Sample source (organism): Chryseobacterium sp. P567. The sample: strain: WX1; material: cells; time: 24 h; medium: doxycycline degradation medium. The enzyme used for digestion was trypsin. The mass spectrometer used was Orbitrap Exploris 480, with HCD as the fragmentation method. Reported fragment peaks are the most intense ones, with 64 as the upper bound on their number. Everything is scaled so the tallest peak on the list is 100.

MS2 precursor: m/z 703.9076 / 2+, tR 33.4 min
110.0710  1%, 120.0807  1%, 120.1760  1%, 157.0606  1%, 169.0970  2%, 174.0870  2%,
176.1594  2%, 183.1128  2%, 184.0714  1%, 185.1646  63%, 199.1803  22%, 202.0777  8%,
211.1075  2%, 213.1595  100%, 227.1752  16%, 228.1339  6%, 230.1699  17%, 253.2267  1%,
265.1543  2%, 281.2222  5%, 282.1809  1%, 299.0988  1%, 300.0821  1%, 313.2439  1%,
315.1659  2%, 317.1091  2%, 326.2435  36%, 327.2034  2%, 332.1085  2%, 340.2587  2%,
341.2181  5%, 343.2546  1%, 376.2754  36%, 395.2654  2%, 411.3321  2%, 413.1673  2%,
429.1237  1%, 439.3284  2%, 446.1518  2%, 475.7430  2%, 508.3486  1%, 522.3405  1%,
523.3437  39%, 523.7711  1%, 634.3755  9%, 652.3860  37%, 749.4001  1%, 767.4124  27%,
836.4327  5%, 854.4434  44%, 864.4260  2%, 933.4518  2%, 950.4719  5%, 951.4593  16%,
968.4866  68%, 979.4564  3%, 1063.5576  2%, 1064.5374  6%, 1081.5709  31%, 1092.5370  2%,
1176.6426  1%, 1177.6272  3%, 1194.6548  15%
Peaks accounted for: y1 at 376.2754, y2 at 523.3437, y3 at 652.3860, y4 at 767.4124, y5 at 854.4434, y6 at 968.4866, y7 at 1081.5709, y8 at 1194.6548, b2 at 213.1595, b3 at 326.2435, b4 at 439.3284, y3-H2O at 634.3755, y4-H2O at 749.4001, y5-H2O at 836.4327, y6-H2O at 950.4719, y6-NH3 at 951.4593, y6-H2O²⁺ at 475.7430, y7-H2O at 1063.5576, y7-NH3 at 1064.5374, y8-H2O at 1176.6426, y8-NH3 at 1177.6272, a2 at 185.1646, a4 at 411.3321, internal-IL-CO at 199.1803, internal-IL at 227.1752, internal-LN at 228.1339, internal-NSD-H2O at 299.0988, internal-LNS at 315.1659, internal-NSD at 317.1091, internal-SDE at 332.1085, internal-ILL at 340.2587, internal-LLN at 341.2181, internal-NSDE at 446.1518, immonium F at 120.0807, tag ion at 230.1699
Top hit: VILLNSDEFK(tmt) 0.99
Modified residues: a TMT 6/10/11-plex tag on K10
Mass error: -0.9 ppm
Share of listed intensity explained: 92%
Bond coverage: 8 of 9
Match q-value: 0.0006
Order not shown by the fragments: V1-I2